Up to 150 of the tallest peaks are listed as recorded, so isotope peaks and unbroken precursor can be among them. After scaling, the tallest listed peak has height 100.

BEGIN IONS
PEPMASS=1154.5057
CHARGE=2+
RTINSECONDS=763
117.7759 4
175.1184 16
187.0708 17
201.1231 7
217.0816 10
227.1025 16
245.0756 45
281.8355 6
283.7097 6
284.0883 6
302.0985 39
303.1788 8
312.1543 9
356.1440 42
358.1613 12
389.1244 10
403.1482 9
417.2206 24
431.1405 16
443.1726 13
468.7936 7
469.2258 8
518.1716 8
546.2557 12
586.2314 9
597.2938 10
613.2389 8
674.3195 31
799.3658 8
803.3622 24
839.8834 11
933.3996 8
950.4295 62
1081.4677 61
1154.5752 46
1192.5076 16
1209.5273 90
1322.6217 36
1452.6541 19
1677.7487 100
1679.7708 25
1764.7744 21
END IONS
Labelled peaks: 175.1184 (y1), 187.0708 (b2), 201.1231 (LS internal), 217.0816 (ED-CO internal), 227.1025 (PE internal), 245.0756 (ED internal), 284.0883 (b3-H2O), 302.0985 (b3), 303.1788 (y2), 356.1440 (PEE internal), 358.1613 (DEL internal), 417.2206 (y3), 431.1405 (b4), 443.1726 (SPEE internal), 469.2258 (PEEI internal), 546.2557 (y4), 613.2389 (b6-H2O), 674.3195 (y5), 803.3622 (y6), 933.3996 (y7-NH3), 950.4295 (y7), 1081.4677 (y8), 1192.5076 (y9-NH3), 1209.5273 (y9), 1322.6217 (y10), 1677.7487 (y13), 1764.7744 (y14)
Best candidate: GEDELSPEEIQMFEQENQR [almost certain, 99%]
Modifications: none; Chemical formula: C95H146N26O39S; Bond coverage: 15 of 18; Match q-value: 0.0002; Stretches of unproven order: G1-E2, P7-E9

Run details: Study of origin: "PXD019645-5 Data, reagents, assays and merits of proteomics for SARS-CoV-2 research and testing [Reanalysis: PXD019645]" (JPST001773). Proteins were cut into peptides with trypsin. Acquisition was done on Orbitrap Fusion Lumos.